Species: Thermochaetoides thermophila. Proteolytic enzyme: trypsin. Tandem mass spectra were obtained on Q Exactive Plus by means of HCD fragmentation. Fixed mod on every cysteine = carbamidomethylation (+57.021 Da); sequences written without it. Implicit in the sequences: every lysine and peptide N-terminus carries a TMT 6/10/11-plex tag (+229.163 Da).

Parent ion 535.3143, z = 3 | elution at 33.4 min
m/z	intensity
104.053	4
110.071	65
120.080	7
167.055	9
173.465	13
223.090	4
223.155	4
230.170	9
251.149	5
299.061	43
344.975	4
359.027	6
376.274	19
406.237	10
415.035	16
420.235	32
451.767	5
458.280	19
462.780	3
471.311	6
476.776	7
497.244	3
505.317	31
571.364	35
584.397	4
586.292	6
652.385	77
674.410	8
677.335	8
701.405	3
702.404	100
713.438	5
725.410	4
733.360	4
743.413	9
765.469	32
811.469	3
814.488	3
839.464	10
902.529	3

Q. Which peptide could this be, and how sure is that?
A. LDLMHLFEK [99%]

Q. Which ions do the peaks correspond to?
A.
imm M	104.053
imm H	110.071
imm F	120.080
internal-HL-CO	223.155
tag ion	230.170
internal-HL	251.149
y1	376.274
b5 2+	420.235
y5 2+	451.767
b2	458.280
b6 2+	476.776
y2	505.317
b3	571.364
y3	652.385
a4	674.410
b4	702.404
y4	765.469
a5	811.469
b5	839.464
y5	902.529